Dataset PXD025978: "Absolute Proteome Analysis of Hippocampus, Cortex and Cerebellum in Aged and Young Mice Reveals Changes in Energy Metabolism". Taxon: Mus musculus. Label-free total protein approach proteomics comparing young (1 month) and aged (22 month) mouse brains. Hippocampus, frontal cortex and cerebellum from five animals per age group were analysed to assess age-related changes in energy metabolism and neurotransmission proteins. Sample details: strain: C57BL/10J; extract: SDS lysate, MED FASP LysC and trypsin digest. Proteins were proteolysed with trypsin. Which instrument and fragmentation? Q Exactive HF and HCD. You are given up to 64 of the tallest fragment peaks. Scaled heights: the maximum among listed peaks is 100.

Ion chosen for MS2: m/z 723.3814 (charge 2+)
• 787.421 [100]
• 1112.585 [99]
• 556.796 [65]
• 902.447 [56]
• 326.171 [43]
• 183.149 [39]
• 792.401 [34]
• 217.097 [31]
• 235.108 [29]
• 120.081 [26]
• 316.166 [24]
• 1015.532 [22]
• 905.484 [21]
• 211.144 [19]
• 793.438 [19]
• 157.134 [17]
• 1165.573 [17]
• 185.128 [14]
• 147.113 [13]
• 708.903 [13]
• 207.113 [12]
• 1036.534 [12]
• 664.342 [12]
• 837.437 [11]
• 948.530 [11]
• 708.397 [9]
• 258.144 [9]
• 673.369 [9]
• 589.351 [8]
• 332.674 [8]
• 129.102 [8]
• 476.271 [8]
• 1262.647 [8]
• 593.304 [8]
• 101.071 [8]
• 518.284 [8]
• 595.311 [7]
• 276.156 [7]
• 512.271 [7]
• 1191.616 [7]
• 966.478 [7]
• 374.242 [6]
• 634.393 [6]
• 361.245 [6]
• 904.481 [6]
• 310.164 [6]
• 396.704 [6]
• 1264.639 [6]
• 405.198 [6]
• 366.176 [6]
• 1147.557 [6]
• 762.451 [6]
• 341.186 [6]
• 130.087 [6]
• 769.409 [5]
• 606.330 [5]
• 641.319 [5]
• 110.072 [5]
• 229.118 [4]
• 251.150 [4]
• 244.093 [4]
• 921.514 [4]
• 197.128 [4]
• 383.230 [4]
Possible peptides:
  FSVPLDPTALEEK 99%
Precursor mass error: +2.3 ppm; Bonds covered: 9 of 12; Organism: Mus musculus; Order taken from the database: F1-S2, P7-A9
Marked peaks: 147.113: y1, 276.156: y2, 405.198: y3, 518.284: y4, 787.421: y7, 902.447: y8, 1015.532: y9, 1112.585: y10, 556.796: y10 2+, 606.330: y11 2+, 235.108: b2, 129.102: y1-H2O, 130.087: y1-NH3, 258.144: y2-H2O, 769.409: y7-H2O, 217.097: b2-H2O, 316.166: b3-H2O, 207.113: a2, 157.134: int(AL-CO), 183.149: int(PL-CO), 185.128: int(AL), 197.128: int(VP), 211.144: int(PL), 229.118: int(LD), 326.171: int(PLD), 383.230: int(PTAL), 512.271: int(PTALE), 595.311: int(PLDPTA), 641.319: int(PTALEE), 120.081: immonium F
Another precursor seems to contribute: LHDINAQLVEDQGFLDTLK, 3+, precursor 723.71. Ions: 251.150: b2, 361.245: y3, 366.176: b3, 476.271: y4, 593.304: b5, 664.342: b6, 792.401: b7, 905.484: b8, 1036.534: y9, 1165.573: y10, 1264.639: y11